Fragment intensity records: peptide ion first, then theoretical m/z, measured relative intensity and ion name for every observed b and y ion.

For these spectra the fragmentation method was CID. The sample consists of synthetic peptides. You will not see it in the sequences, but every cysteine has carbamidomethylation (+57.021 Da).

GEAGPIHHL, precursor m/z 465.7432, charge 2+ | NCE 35
187.071	20	b2+
258.108	7	b3+
269.161	6	y2+
308.682	14	y5++
315.130	6	b4+
337.193	17	y6++
372.711	100	y7++
400.196	11	b8++
406.220	11	y3+
437.233	3	y8++
519.304	2	y4+
525.267	3	b6+
616.357	29	y5+
662.326	3	b7+
673.378	31	y6+
744.415	25	y7+
799.385	2	b8+

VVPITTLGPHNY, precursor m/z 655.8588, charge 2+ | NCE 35
530.236	2	y4+
556.790	100	y10++
565.322	2	b11++
587.257	7	y5+
700.341	1	y6+
724.460	4	b7+
781.482	2	b8+
902.437	2	y8+
1112.573	6	y10+

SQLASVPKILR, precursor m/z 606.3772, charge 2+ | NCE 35
175.119	2	y1+
216.098	29	b2+
288.203	4	y2+
313.721	2	y5++
329.182	22	b3+
400.219	9	b4+
401.287	7	y3+
406.771	2	y7++
442.290	15	y8++
487.251	5	b5+
498.832	59	y9++
529.382	2	y4+
562.861	4	y10++
586.320	6	b6+
626.435	100	y5+
725.503	22	y6+
812.535	61	y7+
883.572	58	y8+
924.551	2	b9+
996.656	32	y9+
1037.635	3	b10+

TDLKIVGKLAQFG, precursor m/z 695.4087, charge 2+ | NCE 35
458.261	20	b4+
530.829	20	y10++
535.287	10	y5+
571.345	50	b5+
584.358	10	b11++
587.371	10	y11++
657.893	30	b12++
663.382	20	y6+
670.413	60	b6+
720.404	70	y7+
727.435	10	b7+
819.472	100	y8+
855.530	10	b8+
932.556	80	y9+
968.614	20	b9+
1039.651	30	b10+
1060.651	10	y10+